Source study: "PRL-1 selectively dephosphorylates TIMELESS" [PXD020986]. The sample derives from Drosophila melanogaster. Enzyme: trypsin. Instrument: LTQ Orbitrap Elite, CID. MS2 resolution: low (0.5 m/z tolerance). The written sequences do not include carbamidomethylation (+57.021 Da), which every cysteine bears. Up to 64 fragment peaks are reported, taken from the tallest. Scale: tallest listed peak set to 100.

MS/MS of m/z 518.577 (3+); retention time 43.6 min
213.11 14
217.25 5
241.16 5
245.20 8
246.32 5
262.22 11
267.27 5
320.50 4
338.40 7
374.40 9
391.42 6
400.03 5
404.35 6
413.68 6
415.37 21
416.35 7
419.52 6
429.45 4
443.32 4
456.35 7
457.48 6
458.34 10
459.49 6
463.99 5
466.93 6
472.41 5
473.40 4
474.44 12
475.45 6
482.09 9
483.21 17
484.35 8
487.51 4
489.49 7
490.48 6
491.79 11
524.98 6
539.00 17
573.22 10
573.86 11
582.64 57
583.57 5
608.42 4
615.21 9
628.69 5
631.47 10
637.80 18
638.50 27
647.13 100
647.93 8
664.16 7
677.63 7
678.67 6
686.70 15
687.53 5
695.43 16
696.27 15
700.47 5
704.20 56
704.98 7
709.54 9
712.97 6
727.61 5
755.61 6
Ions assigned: 262.22 = b2, 404.35 = y4, 539.00 = y10^2, 582.64 = y11^2, 647.13 = y12^2, 704.20 = y13^2 or b13^2
Interpretation: FNESSYAS(+27.99)HVSAVK
Conf.: 0.40
Lower-ranked matches: FNESS(+27.99)YASHVSAVK, probability 0.25; FNES(+27.99)SYASHVSAVK, probability 0.15; FNESSYASHVS(+27.99)AVK, probability 0.10
Organism: Drosophila melanogaster